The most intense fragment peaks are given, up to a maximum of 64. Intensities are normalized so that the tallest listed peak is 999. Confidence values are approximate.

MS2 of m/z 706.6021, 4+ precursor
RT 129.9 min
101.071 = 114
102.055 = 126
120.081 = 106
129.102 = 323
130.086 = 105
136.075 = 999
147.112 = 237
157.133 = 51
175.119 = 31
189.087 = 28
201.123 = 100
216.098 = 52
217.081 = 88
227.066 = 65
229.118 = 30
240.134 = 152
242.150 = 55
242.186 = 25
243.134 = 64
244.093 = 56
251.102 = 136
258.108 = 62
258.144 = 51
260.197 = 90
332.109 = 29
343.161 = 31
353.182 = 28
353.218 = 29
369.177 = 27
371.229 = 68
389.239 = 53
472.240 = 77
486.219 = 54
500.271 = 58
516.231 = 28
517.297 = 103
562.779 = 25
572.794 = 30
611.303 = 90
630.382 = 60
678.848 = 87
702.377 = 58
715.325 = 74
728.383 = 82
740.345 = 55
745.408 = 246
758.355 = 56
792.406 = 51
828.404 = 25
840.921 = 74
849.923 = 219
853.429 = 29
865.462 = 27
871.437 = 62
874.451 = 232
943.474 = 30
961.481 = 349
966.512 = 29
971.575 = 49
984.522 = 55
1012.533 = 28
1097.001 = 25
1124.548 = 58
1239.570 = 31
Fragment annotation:
y1 +K	147.112
y2 +I	260.197
y3 +E	389.239
y4 +Q	517.297
y5 +L	630.382
y6 +D	745.408
y7 +E	874.451
y8 +S	961.481
y9 +Y	1124.548
y9 2+	562.779
y10 +D	1239.570
b2 +EK	258.144
b4 +EE	516.231
b6 +LE	758.355
b7 +L	871.437
b8 +L	984.522
b11 2+ +KED	678.848
b12 2+ +V	728.383
b13 2+ +Q	792.406
b14 2+ +D	849.923
b18 2+	1097.001
y1-H2O	129.102
y1-NH3	130.086
y2-H2O	242.186
y3-H2O	371.229
y4-NH3	500.271
y8-H2O	943.474
y8-H2O 2+	472.240
b2-H2O	240.134
b3-H2O	369.177
b5-H2O	611.303
b6-H2O	740.345
b7-H2O	853.429
b8-H2O	966.512
b14-H2O 2+	840.921
a1	102.055
int. SE-CO	189.087
int. DL-CO	201.123
int. QD-CO	216.098
int. SE	217.081
int. DL	229.118
int. LQ	242.150
int. EL	243.134
int. QD	244.093
int. YS	251.102
int. QE	258.108
int. SED	332.109
int. DVQ	343.161
int. EDLQ	486.219
imm(Q)	101.071
imm(Y)	136.075
Interpretation: EKEELELLKEDVQDYSEDLQEIK with an M+1 precursor, probable
Chemical formula: C122H196N28O48 | Monoisotopic mass: 2821.3757 Da | Matched intensity: 90% | Protein: Mitochondrial proton/calcium exchanger protein (LETM1, O95202) | Taxon: Homo sapiens

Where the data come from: Biological source: Homo sapiens. The sample: method: strong cation exchange fractionation; extract: strong cation exchange peptide fraction; fraction: SCX fraction 4. The enzyme used for digestion was trypsin. Dissociation method: HCD.